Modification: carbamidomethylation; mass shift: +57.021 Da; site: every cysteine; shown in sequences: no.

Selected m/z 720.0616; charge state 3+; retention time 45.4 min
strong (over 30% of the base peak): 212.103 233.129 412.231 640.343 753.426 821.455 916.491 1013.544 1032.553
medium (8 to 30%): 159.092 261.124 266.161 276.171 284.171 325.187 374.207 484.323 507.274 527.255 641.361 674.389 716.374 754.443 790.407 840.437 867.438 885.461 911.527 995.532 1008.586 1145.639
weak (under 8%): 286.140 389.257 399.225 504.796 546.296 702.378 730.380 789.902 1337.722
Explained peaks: y9 (1013.544), b9 (1032.553), y7 (753.426), y6 (640.343), y4 (412.231), internal PN (212.103), y8 (916.491), internal PY-CO (233.129), b7 (821.455), internal PY (261.124), y5 (527.255), b10 (1145.639), y2 (284.171), y9^2 (507.274), b6 (674.389), internal LPY (374.207), y16^2 (885.461), b2 (276.171), y9-H2O (995.532), y2-H2O (266.161), internal PNL (325.187), y12 (1337.722), internal GLD (286.140), internal LGLD (399.225), b3 (389.257)
Potential peptides:
#1 FKLGLDFPNLPYLIDGAHK (0.99)
Mods: none; Chemical formula: C104H156N24O26; Calculated monoisotopic mass: 2157.1623 Da; Cleavages seen: 12 of 18; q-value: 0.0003; Precursor neutral mass: 2157.163 Da; Residues whose order the peaks leave open: F1-K2, G4-D6, P8-N9, G16-A17, H18-K19

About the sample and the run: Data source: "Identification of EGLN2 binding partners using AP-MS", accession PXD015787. The sample was prepared from Homo sapiens. Recorded for this sample: material: cell lysate GST pull-down; extract: GST affinity purification, tryptic peptides. Cleavage enzyme: trypsin. Instrument: Q Exactive, HCD.